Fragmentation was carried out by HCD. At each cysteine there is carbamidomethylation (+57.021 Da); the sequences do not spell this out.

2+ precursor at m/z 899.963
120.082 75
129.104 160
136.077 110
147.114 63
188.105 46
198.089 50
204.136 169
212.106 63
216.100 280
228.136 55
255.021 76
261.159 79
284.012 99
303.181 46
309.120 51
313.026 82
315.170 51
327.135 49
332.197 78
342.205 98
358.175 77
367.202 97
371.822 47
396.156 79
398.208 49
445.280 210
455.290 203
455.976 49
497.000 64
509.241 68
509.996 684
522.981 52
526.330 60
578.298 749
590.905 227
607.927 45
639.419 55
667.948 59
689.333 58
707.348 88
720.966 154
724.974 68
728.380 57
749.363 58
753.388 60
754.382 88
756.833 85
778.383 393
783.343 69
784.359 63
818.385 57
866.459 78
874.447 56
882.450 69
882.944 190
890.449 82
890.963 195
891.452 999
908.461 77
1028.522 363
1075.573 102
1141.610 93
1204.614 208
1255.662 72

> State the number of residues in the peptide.
Residue count: 16.

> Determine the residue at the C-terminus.
Lysine [K].

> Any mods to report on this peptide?
None.

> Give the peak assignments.
147.114 y1 +K, 204.136 y2 +G, 367.202 y3 +Y, 578.298 y5 +PN, 707.348 y6 +E, 778.383 y7 +A, 891.452 y8 +I, 1028.522 y9 +H, 1141.610 y10 +I, 1255.662 y11 +N, 728.380 y13(2+) +SL, 216.100 b2 +QS, 908.461 b8, 129.104 y1-H2O, 689.333 y6-H2O, 874.447 y8-NH3, 198.089 b2-H2O, 327.135 b3-NH3, 753.388 b7-H2O, 754.382 b7-NH3, 890.449 b8-H2O, 1075.573 b10-NH3, 1204.614 b11-NH3, 818.385 b15-NH3(2+), 188.105 a2, 890.963 parent-H2O(2+), 212.106 int. PN, 228.136 int. LN, 315.170 int. SLN, 136.077 immonium Y

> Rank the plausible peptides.
1. QSQSLNIHIAEPNYGK (0.99)

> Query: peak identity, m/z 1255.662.
The annotation at m/z 1255.662 is y11, which stands for the last 11 residues (NIHIAEPNYGK), charge 1+.

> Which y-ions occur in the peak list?
y1, y2, y3, y5, y6, y7, y8, y9, y10, y11 and y13.